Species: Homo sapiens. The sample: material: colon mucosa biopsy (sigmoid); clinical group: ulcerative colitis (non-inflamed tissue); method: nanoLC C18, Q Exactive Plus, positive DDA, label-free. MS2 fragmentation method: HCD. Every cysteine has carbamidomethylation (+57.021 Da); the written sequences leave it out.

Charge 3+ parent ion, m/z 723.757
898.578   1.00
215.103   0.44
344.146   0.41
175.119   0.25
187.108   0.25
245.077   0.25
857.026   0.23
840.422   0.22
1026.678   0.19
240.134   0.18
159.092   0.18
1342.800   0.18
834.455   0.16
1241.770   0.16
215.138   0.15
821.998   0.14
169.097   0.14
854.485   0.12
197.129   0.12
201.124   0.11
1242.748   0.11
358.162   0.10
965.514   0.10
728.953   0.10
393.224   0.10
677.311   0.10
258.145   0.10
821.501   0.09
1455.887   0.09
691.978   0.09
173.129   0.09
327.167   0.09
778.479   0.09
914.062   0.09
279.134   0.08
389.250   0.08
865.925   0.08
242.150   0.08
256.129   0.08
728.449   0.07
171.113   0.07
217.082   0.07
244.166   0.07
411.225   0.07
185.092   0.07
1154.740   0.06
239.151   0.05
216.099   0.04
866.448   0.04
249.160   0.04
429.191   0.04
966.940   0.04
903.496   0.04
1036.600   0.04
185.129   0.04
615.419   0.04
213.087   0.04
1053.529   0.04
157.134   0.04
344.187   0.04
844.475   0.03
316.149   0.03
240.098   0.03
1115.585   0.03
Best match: VDEIASVLTSQKPSVLLTLR, confident
PTMs: none
Chemical formula: C96H169N25O31
Matched intensity: 66%
Cleavages seen: 14 of 19
Observed mass: 2168.249 Da
Stretches of unproven order: V1-D2, S6-V7, P13-V15, T18-L19
Interpreted peaks:
IA-CO internal 157.134
y1 175.119
PS internal 185.092
IA internal 185.129
a2 187.108
LT-H2O internal 197.129
b2 215.103
LT internal 215.138
SQ internal 216.099
DE-CO internal 217.082
ASV-H2O internal 240.134
DE internal 245.077
ASV internal 258.145
a3 316.149
b3 344.146
DEI internal 358.162
y3 389.250
y5 615.419
y13^2 728.449
y13^2 13C 728.953
y15^2 821.501
y15^2 13C 821.998
b16^2 834.455
y16^2 857.026
y8 898.578
y9 1026.678
y10 1154.740
y11 1241.770
y12 1342.800
y13 1455.887